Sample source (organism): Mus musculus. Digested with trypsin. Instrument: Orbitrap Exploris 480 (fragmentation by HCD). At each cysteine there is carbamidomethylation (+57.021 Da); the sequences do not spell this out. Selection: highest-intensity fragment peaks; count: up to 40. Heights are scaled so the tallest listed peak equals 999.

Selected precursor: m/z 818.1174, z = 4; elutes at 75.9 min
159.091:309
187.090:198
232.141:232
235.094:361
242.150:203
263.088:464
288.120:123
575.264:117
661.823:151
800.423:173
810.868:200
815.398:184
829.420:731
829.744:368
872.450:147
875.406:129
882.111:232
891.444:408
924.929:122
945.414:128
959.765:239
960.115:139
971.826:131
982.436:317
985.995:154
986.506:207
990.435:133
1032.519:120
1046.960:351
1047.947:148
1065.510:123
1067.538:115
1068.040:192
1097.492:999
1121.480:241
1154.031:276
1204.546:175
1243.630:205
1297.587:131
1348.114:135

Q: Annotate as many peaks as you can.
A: 1097.492 y19^2; 263.088 b2; 235.094 a2; 1046.960 y18^2; 982.436 y17^2; 1154.031 y20^2; 232.141 y2; 242.150 int(LQ); 810.868 y14^2; 1204.546 y21^2; 1348.114 b24^2; 990.435 y9; 1297.587 y23^2; 875.406 y8; 945.414 b9-18; 288.120 int(TGE); 924.929 y16^2; 575.264 b5

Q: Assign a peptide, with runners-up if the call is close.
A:
#1 MMLQATGETITEDDIEELMKDGDKNNDGR, 90%

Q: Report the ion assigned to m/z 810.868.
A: That peak, m/z 810.868, is y14^2: the last 14 residues (EELMKDGDKNNDGR), charge 2+.